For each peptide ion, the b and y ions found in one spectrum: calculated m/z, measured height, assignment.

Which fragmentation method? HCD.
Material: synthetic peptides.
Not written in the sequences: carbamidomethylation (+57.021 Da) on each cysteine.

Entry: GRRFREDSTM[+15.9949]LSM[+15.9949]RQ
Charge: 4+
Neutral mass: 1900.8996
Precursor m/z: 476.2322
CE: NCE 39
m/z=147.0764 | height=10 | ion=y_1 / m/z=185.6191 | height=3 | ion=b_3^2
m/z=214.1299 | height=3 | ion=b_2 / m/z=259.1533 | height=5 | ion=b_4^2
m/z=268.1526 | height=5 | ion=b_6^3 / m/z=269.1261 | height=2 | ion=y_4^2
m/z=303.1775 | height=11 | ion=y_2 / m/z=306.4949 | height=100 | ion=b_7^3
m/z=335.5055 | height=13 | ion=b_8^3 / m/z=337.2039 | height=18 | ion=b_5^2
m/z=369.1881 | height=24 | ion=b_9^3 / m/z=401.7252 | height=6 | ion=b_6^2
m/z=418.1999 | height=15 | ion=b_10^3 / m/z=450.2129 | height=15 | ion=y_3
m/z=459.2386 | height=22 | ion=b_7^2 / m/z=502.7547 | height=6 | ion=b_8^2
m/z=537.2449 | height=39 | ion=y_4 / m/z=553.2785 | height=12 | ion=b_9^2
m/z=626.7962 | height=6 | ion=b_10^2 / m/z=650.3290 | height=10 | ion=y_5
END

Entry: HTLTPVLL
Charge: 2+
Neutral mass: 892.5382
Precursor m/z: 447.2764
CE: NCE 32
m/z=132.1019 | height=52 | ion=y_1 / m/z=239.1139 | height=39 | ion=b_2
m/z=245.1860 | height=39 | ion=y_2 / m/z=352.1979 | height=16 | ion=b_3
m/z=453.2456 | height=100 | ion=b_4 / m/z=550.2984 | height=6 | ion=b_5
m/z=649.3668 | height=69 | ion=b_6 / m/z=762.4509 | height=8 | ion=b_7
END

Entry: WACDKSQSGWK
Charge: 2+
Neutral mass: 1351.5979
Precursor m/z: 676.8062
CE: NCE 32
m/z=147.1128 | height=80 | ion=y_1 / m/z=258.1237 | height=47 | ion=b_2
m/z=333.1921 | height=27 | ion=y_2 / m/z=390.2136 | height=27 | ion=y_3
m/z=418.1544 | height=14 | ion=b_3 / m/z=477.2456 | height=33 | ion=y_4
m/z=533.1813 | height=10 | ion=b_4 / m/z=548.2480 | height=100 | ion=y_9^2
m/z=583.7666 | height=84 | ion=y_10^2 / m/z=605.3042 | height=16 | ion=y_5
m/z=661.2762 | height=6 | ion=b_5 / m/z=692.3362 | height=61 | ion=y_6
m/z=748.3083 | height=6 | ion=b_6 / m/z=820.4312 | height=45 | ion=y_7
m/z=876.3669 | height=4 | ion=b_7 / m/z=935.4581 | height=43 | ion=y_8
m/z=1020.4203 | height=14 | ion=b_9 / m/z=1095.4888 | height=90 | ion=y_9
m/z=1166.5259 | height=43 | ion=y_10 / m/z=1206.4996 | height=6 | ion=b_10
END

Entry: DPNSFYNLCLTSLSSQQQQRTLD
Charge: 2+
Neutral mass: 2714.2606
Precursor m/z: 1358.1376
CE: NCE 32
m/z=213.0870 | height=24 | ion=b_2 / m/z=327.1299 | height=30 | ion=b_3
m/z=348.1765 | height=1 | ion=y_3 / m/z=414.1619 | height=100 | ion=b_4
m/z=504.2776 | height=58 | ion=y_4 / m/z=561.2303 | height=74 | ion=b_5
m/z=632.3362 | height=53 | ion=y_5 / m/z=724.2937 | height=84 | ion=b_6
m/z=760.3948 | height=47 | ion=y_6 / m/z=838.3366 | height=44 | ion=b_7
m/z=888.4534 | height=44 | ion=y_7 / m/z=951.4207 | height=68 | ion=b_8
m/z=1016.5120 | height=23 | ion=y_8 / m/z=1103.5439 | height=49 | ion=y_9
m/z=1111.4513 | height=12 | ion=b_9 / m/z=1190.5760 | height=92 | ion=y_10
m/z=1224.5354 | height=8 | ion=b_10 / m/z=1303.6600 | height=23 | ion=y_11
m/z=1325.5830 | height=4 | ion=b_11 / m/z=1390.6921 | height=30 | ion=y_12
m/z=1491.7397 | height=16 | ion=y_13
END

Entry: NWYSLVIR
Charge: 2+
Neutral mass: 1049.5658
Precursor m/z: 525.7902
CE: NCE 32
m/z=175.1190 | height=9 | ion=y_1 / m/z=288.2030 | height=6 | ion=y_2
m/z=301.1295 | height=19 | ion=b_2 / m/z=387.2714 | height=9 | ion=y_3
m/z=464.1928 | height=7 | ion=b_3 / m/z=500.3555 | height=11 | ion=y_4
m/z=587.3875 | height=56 | ion=y_5 / m/z=750.4509 | height=100 | ion=y_6
m/z=936.5302 | height=2 | ion=y_7
END

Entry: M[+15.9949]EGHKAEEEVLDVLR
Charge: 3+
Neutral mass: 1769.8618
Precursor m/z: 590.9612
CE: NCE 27
m/z=175.1190 | height=7 | ion=y_1 / m/z=277.0853 | height=10 | ion=b_2
m/z=288.2030 | height=7 | ion=y_2 / m/z=308.1949 | height=9 | ion=y_5^2
m/z=334.1067 | height=3 | ion=b_3 / m/z=335.6525 | height=2 | ion=b_6^2
m/z=357.7291 | height=4 | ion=y_6^2 / m/z=387.2714 | height=22 | ion=y_3
m/z=400.1738 | height=11 | ion=b_7^2 / m/z=422.2504 | height=1 | ion=y_7^2
m/z=464.6951 | height=15 | ion=b_8^2 / m/z=471.1656 | height=4 | ion=b_4
m/z=502.2984 | height=70 | ion=y_4 / m/z=529.2164 | height=54 | ion=b_9^2
m/z=578.7506 | height=55 | ion=b_10^2 / m/z=599.2606 | height=3 | ion=b_5
m/z=615.3824 | height=100 | ion=y_5 / m/z=635.2926 | height=11 | ion=b_11^2
m/z=650.8590 | height=8 | ion=y_11^2 / m/z=670.2977 | height=4 | ion=b_6
m/z=692.8061 | height=12 | ion=b_12^2 / m/z=714.4509 | height=34 | ion=y_6
m/z=719.3884 | height=8 | ion=y_12^2 / m/z=742.3403 | height=3 | ion=b_13^2
m/z=747.8992 | height=29 | ion=y_13^2 / m/z=798.8823 | height=1 | ion=b_14^2
m/z=799.3403 | height=6 | ion=b_7 / m/z=812.4205 | height=8 | ion=y_14^2
m/z=843.4935 | height=15 | ion=y_7 / m/z=928.3829 | height=5 | ion=b_8
m/z=972.5360 | height=8 | ion=y_8 / m/z=1057.4255 | height=10 | ion=b_9
m/z=1101.5786 | height=3 | ion=y_9 / m/z=1156.4939 | height=4 | ion=b_10
m/z=1172.6157 | height=3 | ion=y_10
END